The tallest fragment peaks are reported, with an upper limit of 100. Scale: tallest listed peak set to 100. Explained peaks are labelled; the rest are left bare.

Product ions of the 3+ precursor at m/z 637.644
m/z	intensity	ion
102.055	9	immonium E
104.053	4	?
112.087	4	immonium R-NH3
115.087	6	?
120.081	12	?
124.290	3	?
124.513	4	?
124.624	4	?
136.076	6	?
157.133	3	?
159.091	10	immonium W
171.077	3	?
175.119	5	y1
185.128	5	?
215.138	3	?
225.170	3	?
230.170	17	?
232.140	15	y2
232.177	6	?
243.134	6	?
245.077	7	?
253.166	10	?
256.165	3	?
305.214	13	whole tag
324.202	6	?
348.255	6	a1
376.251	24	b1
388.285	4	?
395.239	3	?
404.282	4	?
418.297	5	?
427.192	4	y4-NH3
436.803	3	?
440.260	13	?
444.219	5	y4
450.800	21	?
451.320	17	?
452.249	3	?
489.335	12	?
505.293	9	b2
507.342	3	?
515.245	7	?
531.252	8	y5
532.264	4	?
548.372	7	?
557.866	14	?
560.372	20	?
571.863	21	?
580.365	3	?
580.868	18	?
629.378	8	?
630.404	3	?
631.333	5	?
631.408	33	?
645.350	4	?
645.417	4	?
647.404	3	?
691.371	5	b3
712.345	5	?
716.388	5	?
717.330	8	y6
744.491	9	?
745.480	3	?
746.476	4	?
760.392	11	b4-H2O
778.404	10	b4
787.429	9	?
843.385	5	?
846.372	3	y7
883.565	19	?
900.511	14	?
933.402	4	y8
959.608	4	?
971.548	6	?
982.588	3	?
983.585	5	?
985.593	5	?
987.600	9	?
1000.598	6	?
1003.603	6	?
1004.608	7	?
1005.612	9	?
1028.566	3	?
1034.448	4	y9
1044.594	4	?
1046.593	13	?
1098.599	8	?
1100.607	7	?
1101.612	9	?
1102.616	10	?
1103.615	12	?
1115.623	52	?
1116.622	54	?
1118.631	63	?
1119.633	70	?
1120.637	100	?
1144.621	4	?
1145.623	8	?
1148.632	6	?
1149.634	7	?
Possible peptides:
  [TMTpro]-AEWSVTSEWSPDGR (fairly high, 90%)
Formula: C78[13C]7H124N20[15N]2O28 | Calculated mass: 1909.9131 Da | Cleavages seen: 12 of 13 | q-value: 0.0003 | Neutral mass: 1909.910 Da | Residues the ladder does not order: P11-D12

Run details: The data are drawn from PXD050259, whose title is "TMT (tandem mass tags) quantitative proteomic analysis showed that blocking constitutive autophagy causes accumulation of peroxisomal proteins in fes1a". This sample is of Arabidopsis thaliana origin. Sample conditions: material: seedlings; medium: MS solid medium. Cleavage enzyme: trypsin. Instrument: Q Exactive HF; fragmentation: HCD.